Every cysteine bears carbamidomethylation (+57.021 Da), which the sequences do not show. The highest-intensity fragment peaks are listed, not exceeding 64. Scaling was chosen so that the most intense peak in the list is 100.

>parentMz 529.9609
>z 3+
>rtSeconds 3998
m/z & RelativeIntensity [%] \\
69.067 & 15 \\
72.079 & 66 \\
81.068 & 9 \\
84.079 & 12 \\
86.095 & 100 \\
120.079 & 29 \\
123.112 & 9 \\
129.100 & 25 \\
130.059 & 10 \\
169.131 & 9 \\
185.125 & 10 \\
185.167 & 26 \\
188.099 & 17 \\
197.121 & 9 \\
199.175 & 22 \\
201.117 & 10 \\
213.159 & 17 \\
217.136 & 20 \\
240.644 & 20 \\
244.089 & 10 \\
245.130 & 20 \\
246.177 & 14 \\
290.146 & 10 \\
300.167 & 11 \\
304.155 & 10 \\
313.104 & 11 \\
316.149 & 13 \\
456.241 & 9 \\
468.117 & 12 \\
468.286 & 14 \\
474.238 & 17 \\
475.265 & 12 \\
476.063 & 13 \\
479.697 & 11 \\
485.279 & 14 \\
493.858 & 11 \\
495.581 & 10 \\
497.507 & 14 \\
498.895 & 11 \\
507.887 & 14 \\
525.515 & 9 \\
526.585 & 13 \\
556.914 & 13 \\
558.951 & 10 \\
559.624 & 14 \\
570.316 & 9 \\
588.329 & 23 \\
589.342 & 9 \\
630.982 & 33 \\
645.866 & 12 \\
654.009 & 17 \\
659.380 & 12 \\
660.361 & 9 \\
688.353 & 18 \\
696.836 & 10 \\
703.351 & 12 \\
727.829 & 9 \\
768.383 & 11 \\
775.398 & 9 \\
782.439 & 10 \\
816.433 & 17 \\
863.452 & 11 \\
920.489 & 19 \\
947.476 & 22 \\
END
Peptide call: VILDQVGGFADGVAVK - 90%
PTMs: none | Chemical formula: C72H118N18O22 | Calculated mass: 1586.8668 Da | Bonds covered: 7 of 15 | Precursor neutral mass: 1586.861 Da
Fragment assignments:
| m/z | ion |
|---|---|
| 72.079 | immonium V |
| 84.079 | immonium K-NH3 |
| 86.095 | immonium L/I |
| 120.079 | immonium F |
| 129.100 | y1-H2O |
| 185.167 | a2 |
| 213.159 | b2 |
| 244.089 | ADG internal |
| 246.177 | y2 |
| 456.241 | LDQV internal |
| 570.316 | y6-H2O |
| 588.329 | y6 |
| 659.380 | y7 |
| 688.353 | y14++ |
| 782.439 | b8 |
| 863.452 | y9 |
| 920.489 | y10 |

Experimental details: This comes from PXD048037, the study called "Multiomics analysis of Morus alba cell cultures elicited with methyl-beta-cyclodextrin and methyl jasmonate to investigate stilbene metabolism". Sample from Morus alba. Recorded for this sample: material: suspension culture cells; extract: total protein, phenol extraction, tryptic digest. Cleaved with trypsin. The instrument in this experiment was 6550 iFunnel Q-TOF LC/MS; ions were fragmented by CID.